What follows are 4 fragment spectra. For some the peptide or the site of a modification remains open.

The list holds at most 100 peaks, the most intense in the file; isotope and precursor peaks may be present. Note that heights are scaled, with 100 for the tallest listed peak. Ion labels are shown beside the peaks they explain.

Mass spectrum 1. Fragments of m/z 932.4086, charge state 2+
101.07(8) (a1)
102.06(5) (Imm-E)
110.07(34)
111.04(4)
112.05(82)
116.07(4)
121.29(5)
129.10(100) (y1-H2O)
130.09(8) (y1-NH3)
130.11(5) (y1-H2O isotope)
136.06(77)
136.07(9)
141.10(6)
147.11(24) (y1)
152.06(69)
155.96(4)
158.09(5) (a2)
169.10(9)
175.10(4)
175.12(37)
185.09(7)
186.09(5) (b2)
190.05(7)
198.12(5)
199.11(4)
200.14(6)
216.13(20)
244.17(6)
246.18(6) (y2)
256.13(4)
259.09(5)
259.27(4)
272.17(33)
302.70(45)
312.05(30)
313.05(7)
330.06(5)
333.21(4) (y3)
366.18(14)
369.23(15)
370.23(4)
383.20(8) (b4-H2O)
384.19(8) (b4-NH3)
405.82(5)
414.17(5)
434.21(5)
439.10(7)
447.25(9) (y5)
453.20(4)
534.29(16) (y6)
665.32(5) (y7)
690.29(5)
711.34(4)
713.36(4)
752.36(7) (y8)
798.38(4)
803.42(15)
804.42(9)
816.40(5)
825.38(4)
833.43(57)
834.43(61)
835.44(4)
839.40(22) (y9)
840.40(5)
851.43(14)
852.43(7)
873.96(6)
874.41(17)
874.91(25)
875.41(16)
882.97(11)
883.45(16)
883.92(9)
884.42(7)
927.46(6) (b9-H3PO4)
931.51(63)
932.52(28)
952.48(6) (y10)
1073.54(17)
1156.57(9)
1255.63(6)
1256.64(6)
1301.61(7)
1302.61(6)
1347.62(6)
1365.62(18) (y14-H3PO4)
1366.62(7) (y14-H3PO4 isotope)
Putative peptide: QGSKS(+79.97)SEQLSSMSGGSVK
ID confidence: 0.55
Not ruled out: QGSKSS(+79.97)EQLSSMSGGSVK - 0.35
The doubt is over which residue is modified.

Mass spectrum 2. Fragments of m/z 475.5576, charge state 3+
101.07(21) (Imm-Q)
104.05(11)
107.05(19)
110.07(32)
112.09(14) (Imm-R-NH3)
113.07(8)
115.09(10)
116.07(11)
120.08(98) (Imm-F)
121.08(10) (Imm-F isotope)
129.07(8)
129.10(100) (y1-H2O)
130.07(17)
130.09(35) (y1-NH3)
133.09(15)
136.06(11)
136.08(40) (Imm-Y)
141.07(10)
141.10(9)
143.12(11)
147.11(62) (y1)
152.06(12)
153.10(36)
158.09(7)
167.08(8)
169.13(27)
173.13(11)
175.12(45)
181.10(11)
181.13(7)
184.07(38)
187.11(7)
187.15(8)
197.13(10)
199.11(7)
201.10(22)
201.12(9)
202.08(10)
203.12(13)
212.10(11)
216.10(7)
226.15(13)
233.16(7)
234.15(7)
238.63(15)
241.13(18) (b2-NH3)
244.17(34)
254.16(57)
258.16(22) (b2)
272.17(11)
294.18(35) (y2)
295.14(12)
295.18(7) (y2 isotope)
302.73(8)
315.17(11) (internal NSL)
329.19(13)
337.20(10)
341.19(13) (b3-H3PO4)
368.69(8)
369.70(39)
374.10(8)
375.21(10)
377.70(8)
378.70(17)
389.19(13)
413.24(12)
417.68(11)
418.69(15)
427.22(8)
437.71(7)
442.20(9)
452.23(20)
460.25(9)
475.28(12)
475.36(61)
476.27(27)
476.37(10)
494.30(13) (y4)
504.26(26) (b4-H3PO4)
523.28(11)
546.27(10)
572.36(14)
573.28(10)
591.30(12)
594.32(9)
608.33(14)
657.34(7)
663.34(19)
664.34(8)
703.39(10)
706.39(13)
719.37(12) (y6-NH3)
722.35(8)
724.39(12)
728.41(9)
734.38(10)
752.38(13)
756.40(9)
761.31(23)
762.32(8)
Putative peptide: TRT(+79.97)YSQNSLFK
ID confidence: 0.75
Not ruled out: TRTYS(+79.97)QNSLFK - 0.20
The doubt is over which residue is modified.

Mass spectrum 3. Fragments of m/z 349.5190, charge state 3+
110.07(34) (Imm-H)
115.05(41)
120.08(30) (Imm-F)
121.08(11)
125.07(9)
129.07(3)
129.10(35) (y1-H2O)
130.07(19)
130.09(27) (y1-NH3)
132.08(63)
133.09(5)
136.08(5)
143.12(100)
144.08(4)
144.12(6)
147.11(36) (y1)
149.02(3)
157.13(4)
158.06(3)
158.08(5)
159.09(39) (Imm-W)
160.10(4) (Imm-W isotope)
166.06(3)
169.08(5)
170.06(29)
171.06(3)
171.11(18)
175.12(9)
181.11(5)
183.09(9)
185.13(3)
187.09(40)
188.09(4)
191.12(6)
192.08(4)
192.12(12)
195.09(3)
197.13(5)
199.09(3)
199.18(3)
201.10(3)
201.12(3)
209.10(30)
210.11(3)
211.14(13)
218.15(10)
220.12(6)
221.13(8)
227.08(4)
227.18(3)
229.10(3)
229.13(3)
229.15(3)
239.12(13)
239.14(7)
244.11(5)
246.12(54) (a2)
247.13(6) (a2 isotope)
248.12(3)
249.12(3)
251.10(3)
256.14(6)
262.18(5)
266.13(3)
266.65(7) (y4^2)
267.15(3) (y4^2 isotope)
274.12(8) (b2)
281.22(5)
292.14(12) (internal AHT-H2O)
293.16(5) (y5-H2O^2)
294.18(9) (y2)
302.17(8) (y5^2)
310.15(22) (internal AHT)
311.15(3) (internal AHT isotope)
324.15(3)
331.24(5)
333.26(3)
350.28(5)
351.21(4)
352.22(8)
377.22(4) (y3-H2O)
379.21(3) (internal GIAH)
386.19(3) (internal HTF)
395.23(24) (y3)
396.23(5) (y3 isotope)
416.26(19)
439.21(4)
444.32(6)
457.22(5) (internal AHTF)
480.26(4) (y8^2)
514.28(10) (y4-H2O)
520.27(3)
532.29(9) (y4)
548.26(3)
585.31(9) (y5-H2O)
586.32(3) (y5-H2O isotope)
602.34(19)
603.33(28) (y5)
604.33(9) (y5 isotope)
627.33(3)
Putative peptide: SWGIAHTFK
ID confidence: 0.99
Not ruled out: none found

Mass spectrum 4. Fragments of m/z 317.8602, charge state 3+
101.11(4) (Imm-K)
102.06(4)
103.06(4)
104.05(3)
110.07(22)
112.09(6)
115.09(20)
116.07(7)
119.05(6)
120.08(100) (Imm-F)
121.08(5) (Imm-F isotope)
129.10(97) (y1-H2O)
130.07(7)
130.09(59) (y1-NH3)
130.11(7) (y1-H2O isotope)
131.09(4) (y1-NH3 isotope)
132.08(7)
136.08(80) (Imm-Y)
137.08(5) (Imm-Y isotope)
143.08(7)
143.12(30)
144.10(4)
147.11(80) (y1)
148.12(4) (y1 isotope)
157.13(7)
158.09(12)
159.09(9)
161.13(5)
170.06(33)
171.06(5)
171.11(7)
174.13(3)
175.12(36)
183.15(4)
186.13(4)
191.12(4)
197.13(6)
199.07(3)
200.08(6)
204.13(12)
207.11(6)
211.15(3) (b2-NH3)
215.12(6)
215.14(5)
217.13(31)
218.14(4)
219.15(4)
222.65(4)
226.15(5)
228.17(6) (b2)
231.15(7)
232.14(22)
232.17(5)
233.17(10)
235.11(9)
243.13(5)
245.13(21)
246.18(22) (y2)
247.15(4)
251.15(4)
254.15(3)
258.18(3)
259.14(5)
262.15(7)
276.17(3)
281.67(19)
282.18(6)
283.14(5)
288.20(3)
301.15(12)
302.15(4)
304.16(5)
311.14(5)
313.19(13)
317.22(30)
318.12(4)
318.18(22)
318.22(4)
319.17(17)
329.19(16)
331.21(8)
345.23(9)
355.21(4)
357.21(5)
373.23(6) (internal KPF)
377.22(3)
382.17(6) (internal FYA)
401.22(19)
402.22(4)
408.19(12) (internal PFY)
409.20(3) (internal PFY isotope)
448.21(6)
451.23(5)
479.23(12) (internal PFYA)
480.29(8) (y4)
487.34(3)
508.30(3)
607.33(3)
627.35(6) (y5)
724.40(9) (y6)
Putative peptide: VKPFYAVK
ID confidence: 0.99
Not ruled out: none found

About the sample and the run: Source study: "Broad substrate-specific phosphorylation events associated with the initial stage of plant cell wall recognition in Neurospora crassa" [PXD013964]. Species of origin: Neurospora crassa. For digestion, trypsin was used. Spectrometer: Q Exactive.